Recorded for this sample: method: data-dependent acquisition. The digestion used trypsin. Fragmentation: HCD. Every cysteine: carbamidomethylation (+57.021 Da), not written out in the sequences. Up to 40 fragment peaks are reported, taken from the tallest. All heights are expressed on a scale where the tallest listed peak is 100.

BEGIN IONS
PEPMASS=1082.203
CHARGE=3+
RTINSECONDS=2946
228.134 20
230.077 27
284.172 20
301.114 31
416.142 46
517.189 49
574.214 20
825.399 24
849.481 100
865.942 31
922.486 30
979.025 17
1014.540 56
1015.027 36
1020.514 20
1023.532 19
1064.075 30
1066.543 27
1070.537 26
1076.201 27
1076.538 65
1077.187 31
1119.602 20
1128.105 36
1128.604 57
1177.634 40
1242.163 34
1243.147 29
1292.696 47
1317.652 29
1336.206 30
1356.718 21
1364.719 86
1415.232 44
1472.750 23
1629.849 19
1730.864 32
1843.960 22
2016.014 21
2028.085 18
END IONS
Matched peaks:
m/z 284.172: y2
m/z 825.399: y7
m/z 1066.543: y9
m/z 1317.652: y11
m/z 1629.849: y14
m/z 1730.864: y15
m/z 865.942: y15++
m/z 1843.960: y16
m/z 922.486: y16++
m/z 979.025: y17++
m/z 2028.085: y18
m/z 1014.540: y18++
m/z 1064.075: y19++
m/z 1128.105: y20++
m/z 1177.634: y21++
m/z 1242.163: y22++
m/z 1292.696: y23++
m/z 1336.206: y24++
m/z 1364.719: y25++
m/z 1415.232: y26++
m/z 1472.750: y27++
m/z 301.114: b3
m/z 416.142: b4
m/z 517.189: b5
m/z 574.214: b6
m/z 1119.602: y20-NH3++
m/z 1076.201: p-H2O+++
m/z 1076.538: p-NH3+++
m/z 228.134: internal-VQ
m/z 230.077: internal-ND
m/z 1128.604: y20++ M+1
Best match: DANDTGSTEVQVALLTAQINHLQGHFAEHK
Estimated confidence: firm, 99%
Lower-ranked matches: none in contention
Monoisotopic mass: 3243.5909 Da
Cleavages seen: 18 of 29
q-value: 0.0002
Measured neutral mass: 3243.587 Da
Order not shown by the fragments: D1-N3, A17-I19, N20-H21, L22-Q23, G24-E28, H29-K30